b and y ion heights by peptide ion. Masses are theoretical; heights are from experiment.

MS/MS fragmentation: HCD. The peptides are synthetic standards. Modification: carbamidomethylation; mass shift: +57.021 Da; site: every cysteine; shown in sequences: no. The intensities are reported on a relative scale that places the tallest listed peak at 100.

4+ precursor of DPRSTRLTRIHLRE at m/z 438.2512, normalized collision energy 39
148.060	76 y1
276.156	7 b7+++
277.656	33 y4++
304.162	27 y2
334.198	12 y5++
398.579	10 y9+++
412.248	14 y6++
417.246	100 y3
432.262	15 y10+++
445.253	9 b11+++
461.272	60 y11+++
462.772	60 y7++
519.314	90 y8++
554.305	63 y4
597.365	9 y9++
667.389	22 y5

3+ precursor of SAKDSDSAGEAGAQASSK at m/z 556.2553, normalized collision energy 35
147.113	4 y1
159.076	16 b2
234.145	8 y2
287.171	2 b3
296.158	3 y6++
321.177	20 y3
324.669	4 y7++
346.148	5 b7++
360.188	9 y8++
381.667	3 b8++
392.214	22 y4
402.198	6 b4
410.178	7 b9++
474.699	6 b10++
489.230	3 b5
510.217	2 b11++
520.273	20 y5
538.728	2 b12++
591.310	19 y6
604.257	19 b6
648.331	100 y7
691.289	20 b7
719.368	66 y8
762.326	19 b8
819.348	24 b9
848.411	9 y9
905.432	18 y10
948.391	15 b10
1076.449	1 b12

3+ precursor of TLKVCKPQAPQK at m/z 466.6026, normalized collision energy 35
147.113	29 y1
215.139	22 b2
275.171	6 y2
334.690	16 y6++
372.224	38 y3
398.737	6 y7++
442.302	12 b4
443.261	17 y4
478.753	24 y8++
513.792	8 b9++
528.287	45 y9++
571.320	7 y5
592.334	100 y10++
602.333	5 b5
626.348	4 b11++
648.876	4 y11++
668.373	66 y6
796.468	12 y7
956.498	13 y8
1026.576	4 b9
1055.567	9 y9

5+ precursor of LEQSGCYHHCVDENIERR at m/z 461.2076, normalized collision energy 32
166.114	33 y2++
175.119	23 y1
243.134	25 b2
287.177	2 y4++
331.220	9 y2
344.198	16 y5++
371.193	2 b3
397.524	2 y9+++
408.720	63 y6++
443.211	41 y10+++
458.225	2 b4
460.263	3 y3
466.233	32 y7++
488.897	45 y11+++
515.767	23 y8++
543.251	38 y12+++
577.228	5 b14+++
595.783	67 y9++
596.595	28 y13+++
615.602	59 y14+++
644.613	74 y15+++
664.312	100 y10++
732.842	32 y11++
814.373	12 y12++
816.432	4 y6
931.459	3 y7

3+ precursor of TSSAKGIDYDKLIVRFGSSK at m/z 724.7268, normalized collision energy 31
147.113	23 y1
161.092	26 y3++
189.087	28 b2
234.145	11 y2
276.119	9 b3
321.177	5 y3
347.156	9 b4
378.198	5 y4
447.264	4 y8++
475.251	9 b5
503.806	15 y9++
525.267	12 y5
532.273	11 b6
567.853	44 y10++
583.788	3 b11++
625.367	9 y11++
640.330	23 b12++
645.357	13 b7
681.368	22 y6
696.872	11 b13++
706.898	28 y12++
760.384	22 b8
764.412	25 y13++
780.436	51 y7
820.954	11 y14++
824.457	6 b15++
849.465	100 y15++
893.520	82 y8
913.512	40 y16++
923.447	6 b9
926.502	5 b17++
949.031	15 y17++
970.018	4 b18++
992.547	28 y18++
1006.604	50 y9
1013.534	6 b19++
1036.063	5 y19++
1038.474	28 b10
1134.699	10 y10
1166.569	7 b11
1249.726	4 y11
1412.790	3 y12
1527.817	4 y13

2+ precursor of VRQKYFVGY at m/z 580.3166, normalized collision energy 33
182.081	60 y1
239.103	77 y2
256.177	16 b2
338.200	7 b5++
384.235	7 b3
411.735	59 b6++
461.269	62 b7++
485.239	3 y4
489.780	15 b8++
512.330	47 b4
675.394	56 b5
822.462	100 b6
921.531	43 b7
978.552	16 b8

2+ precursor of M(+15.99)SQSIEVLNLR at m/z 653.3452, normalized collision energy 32
175.119	19 y1
235.075	30 b2
288.203	7 y2
363.133	32 b3
402.246	22 y3
450.165	8 b4
515.330	34 y4
614.398	40 y5
743.441	91 y6
856.525	47 y7
943.557	100 y8
1071.616	32 y9
1158.648	15 y10

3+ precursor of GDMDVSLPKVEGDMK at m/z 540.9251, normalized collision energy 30
147.113	22 y1
173.056	27 b2
197.094	1 y3++
278.153	68 y2
304.096	4 b3
403.707	2 y7++
419.123	10 b4
450.202	9 y4
452.234	62 y8++
508.776	15 y9++
518.192	3 b5
552.292	46 y10++
579.244	9 y5
601.826	53 y11++
659.340	100 y12++
678.313	16 y6
724.860	49 y13++
806.408	8 y7
903.460	91 y8
1016.544	6 y9
1103.577	12 y10
1171.566	7 b11